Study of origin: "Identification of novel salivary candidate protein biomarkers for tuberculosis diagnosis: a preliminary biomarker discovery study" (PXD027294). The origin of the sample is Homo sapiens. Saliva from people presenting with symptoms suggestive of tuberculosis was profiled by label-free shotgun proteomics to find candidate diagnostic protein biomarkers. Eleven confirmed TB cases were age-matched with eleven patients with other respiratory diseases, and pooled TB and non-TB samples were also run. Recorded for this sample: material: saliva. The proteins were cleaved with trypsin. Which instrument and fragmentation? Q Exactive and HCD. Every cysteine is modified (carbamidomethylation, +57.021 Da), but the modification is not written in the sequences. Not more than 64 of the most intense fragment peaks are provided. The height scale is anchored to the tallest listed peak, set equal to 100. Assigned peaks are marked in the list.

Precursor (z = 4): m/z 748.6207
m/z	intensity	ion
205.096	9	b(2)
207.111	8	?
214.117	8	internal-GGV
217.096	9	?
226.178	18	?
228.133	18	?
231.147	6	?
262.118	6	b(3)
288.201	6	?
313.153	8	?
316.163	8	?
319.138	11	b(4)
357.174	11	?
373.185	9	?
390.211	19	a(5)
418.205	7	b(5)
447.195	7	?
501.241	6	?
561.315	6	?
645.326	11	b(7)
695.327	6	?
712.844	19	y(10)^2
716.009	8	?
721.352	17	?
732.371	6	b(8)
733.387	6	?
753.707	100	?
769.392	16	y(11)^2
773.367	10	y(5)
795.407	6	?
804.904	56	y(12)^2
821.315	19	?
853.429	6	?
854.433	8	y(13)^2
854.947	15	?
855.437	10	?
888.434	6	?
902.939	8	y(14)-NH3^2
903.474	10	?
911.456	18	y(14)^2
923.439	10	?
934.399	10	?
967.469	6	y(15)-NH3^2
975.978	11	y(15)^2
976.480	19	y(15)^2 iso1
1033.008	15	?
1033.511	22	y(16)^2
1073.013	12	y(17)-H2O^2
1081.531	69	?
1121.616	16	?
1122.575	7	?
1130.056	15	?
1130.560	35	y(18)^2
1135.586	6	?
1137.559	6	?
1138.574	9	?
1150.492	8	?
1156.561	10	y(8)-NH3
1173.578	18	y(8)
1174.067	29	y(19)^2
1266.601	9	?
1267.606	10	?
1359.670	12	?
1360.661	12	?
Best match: GFGGVQVSPPN(+0.98)ENVAIHNPFRPWWER, 30% or GFGGVQVSPPNENVAIHNPFRPWWER via the M+1 peak, 10%